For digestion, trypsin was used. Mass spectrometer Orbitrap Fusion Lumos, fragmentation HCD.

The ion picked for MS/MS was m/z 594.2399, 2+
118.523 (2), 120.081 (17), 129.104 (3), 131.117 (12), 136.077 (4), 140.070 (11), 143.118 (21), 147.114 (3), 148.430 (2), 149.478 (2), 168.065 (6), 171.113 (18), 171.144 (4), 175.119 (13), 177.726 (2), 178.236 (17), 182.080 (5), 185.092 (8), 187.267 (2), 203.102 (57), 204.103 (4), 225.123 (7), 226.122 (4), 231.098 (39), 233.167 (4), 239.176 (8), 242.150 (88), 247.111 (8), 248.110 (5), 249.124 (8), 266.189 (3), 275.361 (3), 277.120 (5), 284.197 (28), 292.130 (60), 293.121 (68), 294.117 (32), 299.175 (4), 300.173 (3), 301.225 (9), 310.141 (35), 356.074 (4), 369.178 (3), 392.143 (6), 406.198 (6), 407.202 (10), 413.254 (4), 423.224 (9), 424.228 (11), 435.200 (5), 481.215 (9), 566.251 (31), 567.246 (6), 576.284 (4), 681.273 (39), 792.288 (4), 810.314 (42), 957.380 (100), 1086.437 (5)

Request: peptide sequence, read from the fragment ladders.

The precursor at m/z 594.2399, charge 2+, has a neutral mass of 1186.465 Da.

y-ion ladder, read starting at the C-terminus, from H2O plus a proton (19.018):
y1 175.119: +156.101 = R
y3 435.200: +260.081 = a gap, perhaps E + M
y4 566.251: +131.051 = M
y5 681.273: +115.022 = D
y6 810.314: +129.041 = E
y7 957.380: +147.066 = F
y8 1086.437: +129.057 = E
Gap from the last y ion to MH+: 101.04 = T

That gives TEFEDM[260.081]R; these steps do not settle the rest.

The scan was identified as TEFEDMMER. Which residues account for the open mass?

- ME: calculated 260.083, observed 260.081
Total: 1186.463 Da calculated, 1186.465 Da from the precursor.

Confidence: 99%
What each peak is: {"957.380": "y7+", "203.102": "a2+", "810.314": "y6+", "231.098": "b2+", "681.273": "y5+", "566.251": "y4+", "120.081": "imm F", "175.119": "y1+", "435.200": "y3+", "1086.437": "y8+"}